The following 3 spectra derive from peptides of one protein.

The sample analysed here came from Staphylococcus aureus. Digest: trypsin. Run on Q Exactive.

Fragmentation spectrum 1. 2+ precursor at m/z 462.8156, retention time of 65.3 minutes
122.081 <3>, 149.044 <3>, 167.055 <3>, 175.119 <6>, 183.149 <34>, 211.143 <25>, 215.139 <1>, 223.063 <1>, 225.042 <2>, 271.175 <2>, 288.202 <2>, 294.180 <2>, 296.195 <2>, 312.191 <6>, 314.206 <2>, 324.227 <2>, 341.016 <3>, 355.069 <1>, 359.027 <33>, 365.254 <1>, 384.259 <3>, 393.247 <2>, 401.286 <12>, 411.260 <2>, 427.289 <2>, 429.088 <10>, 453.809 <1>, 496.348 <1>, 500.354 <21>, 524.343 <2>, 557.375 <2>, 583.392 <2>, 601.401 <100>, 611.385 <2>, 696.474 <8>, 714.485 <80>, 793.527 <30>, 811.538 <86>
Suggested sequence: LPLTVLLR
Match probability: 0.99
Assignments: y1 (175.119) | a2 (183.149) | b2 (211.143) | int LT (215.139) | y2-NH3 (271.175) | y2 (288.202) | int PLT-H2O (294.180) | int LTV-H2O (296.195) | int PLT (312.191) | int LTV (314.206) | b3 (324.227) | y3-NH3 (384.259) | y3 (401.286) | int PLTV (411.260) | int LTVL (427.289) | parent-H2O++ (453.809) | a5 (496.348) | y4 (500.354) | b5 (524.343) | y5-H2O (583.392) | y5 (601.401) | y6-H2O (696.474) | y6 (714.485) | y7-H2O (793.527) | y7 (811.538)

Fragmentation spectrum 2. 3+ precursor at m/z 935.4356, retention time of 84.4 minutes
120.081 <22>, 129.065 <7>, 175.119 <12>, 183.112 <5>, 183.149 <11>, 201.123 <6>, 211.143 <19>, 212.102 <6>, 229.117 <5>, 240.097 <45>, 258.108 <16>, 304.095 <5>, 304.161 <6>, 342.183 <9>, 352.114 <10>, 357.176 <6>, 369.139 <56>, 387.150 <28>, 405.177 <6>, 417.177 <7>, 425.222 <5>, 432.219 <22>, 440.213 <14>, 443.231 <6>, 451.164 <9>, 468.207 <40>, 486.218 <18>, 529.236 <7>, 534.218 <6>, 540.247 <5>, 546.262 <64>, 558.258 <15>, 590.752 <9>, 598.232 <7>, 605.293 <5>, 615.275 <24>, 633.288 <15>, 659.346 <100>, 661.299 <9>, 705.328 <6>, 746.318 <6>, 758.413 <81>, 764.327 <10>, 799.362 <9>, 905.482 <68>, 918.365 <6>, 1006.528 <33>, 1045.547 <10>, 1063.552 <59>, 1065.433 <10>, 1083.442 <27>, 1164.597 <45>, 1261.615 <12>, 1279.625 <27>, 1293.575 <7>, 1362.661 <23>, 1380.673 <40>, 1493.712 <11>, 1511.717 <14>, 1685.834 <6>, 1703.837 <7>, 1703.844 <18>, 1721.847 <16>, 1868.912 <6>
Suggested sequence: EQEVFMGDFPLMTDTGTFVINGAER
Match probability: 0.99
Assignments: immonium F (120.081) | int GA (129.065) | y1 (175.119) | int PL-CO (183.149) | int EV-CO (201.123) | int PL (211.143) | int EV (229.117) | b2-H2O (240.097) | b2 (258.108) | int MGD (304.095) | y2 (304.161) | int PLM (342.183) | int QEV (357.176) | b3-H2O (369.139) | b3 (387.150) | int GDFP (417.177) | y4 (432.219) | int PLMT (443.231) | int FMGD (451.164) | b4-H2O (468.207) | b4 (486.218) | y5-NH3 (529.236) | y5 (546.262) | int PLMTD (558.258) | a5 (605.293) | b5-H2O (615.275) | b5 (633.288) | y6 (659.346) | b6-H2O (746.318) | y7 (758.413) | b6 (764.327) | y8 (905.482) | b8-H2O (918.365) | y9 (1006.528) | y10-H2O (1045.547) | y10 (1063.552) | b9-H2O (1065.433) | b9 (1083.442) | y11 (1164.597) | y12-H2O (1261.615) | y12 (1279.625) | b11 (1293.575) | y13-H2O (1362.661) | y13 (1380.673) | y14-H2O (1493.712) | y14 (1511.717) | y16-H2O (1703.844) | y16 (1721.847) | y17 (1868.912)

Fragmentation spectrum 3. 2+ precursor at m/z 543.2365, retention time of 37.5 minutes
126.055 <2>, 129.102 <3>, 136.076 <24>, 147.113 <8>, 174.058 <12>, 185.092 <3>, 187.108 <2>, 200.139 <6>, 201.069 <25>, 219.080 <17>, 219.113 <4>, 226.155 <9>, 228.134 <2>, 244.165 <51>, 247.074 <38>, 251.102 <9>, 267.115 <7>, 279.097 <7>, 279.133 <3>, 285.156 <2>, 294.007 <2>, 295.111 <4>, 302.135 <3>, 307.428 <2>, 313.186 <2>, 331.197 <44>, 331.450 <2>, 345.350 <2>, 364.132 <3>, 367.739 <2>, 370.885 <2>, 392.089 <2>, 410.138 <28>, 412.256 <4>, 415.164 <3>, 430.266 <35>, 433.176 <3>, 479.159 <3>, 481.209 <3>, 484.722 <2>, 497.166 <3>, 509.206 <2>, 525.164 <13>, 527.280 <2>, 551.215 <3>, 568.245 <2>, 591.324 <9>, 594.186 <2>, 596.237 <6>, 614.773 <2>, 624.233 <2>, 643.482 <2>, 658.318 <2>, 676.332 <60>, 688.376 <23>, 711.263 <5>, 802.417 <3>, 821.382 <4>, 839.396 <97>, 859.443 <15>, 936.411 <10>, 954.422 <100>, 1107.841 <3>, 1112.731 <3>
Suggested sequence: MDYMDVSPK
Match probability: 0.99
Assignments: y1-H2O (129.102) | immonium Y (136.076) | y1 (147.113) | int SP (185.092) | int VS (187.108) | a2 (219.080) | y2-H2O (226.155) | y2 (244.165) | b2 (247.074) | int DY-CO (251.102) | int YM-CO (267.115) | int DY (279.097) | int YM (295.111) | int DVS (302.135) | y3-H2O (313.186) | y3 (331.197) | b3 (410.138) | y4-H2O (412.256) | y4 (430.266) | int MDVS (433.176) | int YMDV (509.206) | int DYMD (525.164) | y5-H2O (527.280) | y6-H2O (658.318) | y6 (676.332) | y7-H2O (821.382) | y7 (839.396) | y8-H2O (936.411) | y8 (954.422)

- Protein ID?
  DNA-directed RNA polymerase subunit beta (rpoB, Q932F8).

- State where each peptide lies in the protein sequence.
  EQEVFMGDFPLMTDTGTFVINGAER (108-132), LPLTVLLR (190-197), MDYMDVSPK (607-615).

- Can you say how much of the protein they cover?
  Coverage: 42 of 1183 residues, 4%.